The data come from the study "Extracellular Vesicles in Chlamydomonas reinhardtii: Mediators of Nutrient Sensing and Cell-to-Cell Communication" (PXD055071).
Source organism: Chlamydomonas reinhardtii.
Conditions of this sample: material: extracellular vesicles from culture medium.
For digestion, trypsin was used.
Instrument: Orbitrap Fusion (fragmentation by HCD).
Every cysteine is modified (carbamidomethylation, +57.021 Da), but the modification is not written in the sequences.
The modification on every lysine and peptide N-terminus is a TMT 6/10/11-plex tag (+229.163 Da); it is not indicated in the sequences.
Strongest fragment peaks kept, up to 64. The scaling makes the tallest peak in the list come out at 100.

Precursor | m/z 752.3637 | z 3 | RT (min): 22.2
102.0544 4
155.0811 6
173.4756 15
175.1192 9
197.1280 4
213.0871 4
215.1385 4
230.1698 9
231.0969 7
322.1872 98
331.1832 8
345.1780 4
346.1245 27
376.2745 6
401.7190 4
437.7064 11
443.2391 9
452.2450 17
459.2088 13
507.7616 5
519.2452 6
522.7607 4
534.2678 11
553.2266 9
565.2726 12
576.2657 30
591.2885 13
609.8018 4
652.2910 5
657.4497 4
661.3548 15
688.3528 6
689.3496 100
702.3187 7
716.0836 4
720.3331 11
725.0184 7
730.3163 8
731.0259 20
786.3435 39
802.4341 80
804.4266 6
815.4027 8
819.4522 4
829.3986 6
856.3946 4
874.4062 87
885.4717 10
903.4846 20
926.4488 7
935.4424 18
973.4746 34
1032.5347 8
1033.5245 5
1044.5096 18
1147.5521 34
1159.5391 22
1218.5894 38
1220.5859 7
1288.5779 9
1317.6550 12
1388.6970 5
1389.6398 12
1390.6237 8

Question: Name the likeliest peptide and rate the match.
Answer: ECGILTEDAVAM[Oxidation]EGPDFR, probable

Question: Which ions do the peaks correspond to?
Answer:
mz,ion
689.35,b4
322.19,y2
874.41,y8-64
802.43,b5
1218.59,b9
1147.55,b8
973.47,y9-64
576.27,b3
346.12,internal TED
1159.54,y11-64
731.03,prec-64^3
903.48,b6
1044.51,y10-64
661.35,a4
459.21,internal LTED
591.29,y5
1317.66,b10
720.33,y6
534.27,y4
885.47,b6-18
1288.58,y12-64
175.12,y1
230.17,cleaved tag
702.32,y6-18
231.10,internal TE
519.25,b2
155.08,internal GP
1388.70,b11
213.09,internal PD
197.13,internal LT-18
215.14,internal LT
102.05,immonium E

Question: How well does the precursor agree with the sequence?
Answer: The mass error is +10.8 ppm, as the calculated m/z is 752.3556.

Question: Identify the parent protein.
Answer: Calcium-transporting ATPase (CHLRE_12g505350v5, A0A2K3D2Z5), residues 619 to 636.

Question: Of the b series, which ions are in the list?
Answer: b2, b3, b4, b5, b6, b8, b9, b10 and b11.